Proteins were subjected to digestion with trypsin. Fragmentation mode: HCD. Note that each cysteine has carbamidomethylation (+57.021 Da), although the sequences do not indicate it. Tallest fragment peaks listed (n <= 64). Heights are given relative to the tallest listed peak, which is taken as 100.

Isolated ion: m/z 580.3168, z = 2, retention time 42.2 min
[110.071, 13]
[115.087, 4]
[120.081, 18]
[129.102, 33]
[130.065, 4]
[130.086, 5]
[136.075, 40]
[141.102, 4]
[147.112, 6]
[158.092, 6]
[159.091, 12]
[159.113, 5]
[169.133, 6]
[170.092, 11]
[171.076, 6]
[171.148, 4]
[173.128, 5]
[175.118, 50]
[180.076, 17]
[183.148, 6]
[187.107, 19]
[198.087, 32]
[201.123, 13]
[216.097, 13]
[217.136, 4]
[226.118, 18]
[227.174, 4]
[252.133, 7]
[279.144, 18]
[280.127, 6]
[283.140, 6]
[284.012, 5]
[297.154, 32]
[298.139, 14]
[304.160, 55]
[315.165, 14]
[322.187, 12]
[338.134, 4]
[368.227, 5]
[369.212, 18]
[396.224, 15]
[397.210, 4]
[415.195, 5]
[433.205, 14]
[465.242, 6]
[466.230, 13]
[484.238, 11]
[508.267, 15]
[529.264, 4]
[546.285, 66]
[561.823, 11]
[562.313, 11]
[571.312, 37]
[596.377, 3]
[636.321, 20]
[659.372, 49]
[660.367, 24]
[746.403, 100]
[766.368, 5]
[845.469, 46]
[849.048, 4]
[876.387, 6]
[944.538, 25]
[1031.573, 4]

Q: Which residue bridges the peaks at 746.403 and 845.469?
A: The distance between the peaks is 99.066, which fits the residue mass of valine (V), 99.068.

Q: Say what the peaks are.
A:
175.118 y1
304.160 y2
433.205 y3
546.285 y4
659.372 y5
746.403 y6
845.469 y7
944.538 y8
1031.573 y9
216.097 b2
315.165 b3
158.092 y1-NH3
415.195 y3-H2O
529.264 y4-NH3
198.087 b2-H2O
297.154 b3-H2O
298.139 b3-NH3
396.224 b4-H2O
397.210 b4-NH3
484.238 b5-NH3
571.312 prec-H2O++
159.113 internal SV-CO
173.128 internal SL-CO
187.107 internal SV
201.123 internal SL
227.174 internal LL

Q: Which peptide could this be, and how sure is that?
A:
  QSVVSLLEER, probability 99%

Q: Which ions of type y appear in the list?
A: y1, y2, y3, y4, y5, y6, y7, y8 and y9.

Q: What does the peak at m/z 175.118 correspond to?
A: m/z 175.118, ion y1, the last residue (R), charge 1+.

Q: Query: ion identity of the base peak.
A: That peak, m/z 746.403, is y6: the last 6 residues (SLLEER), charge 1+.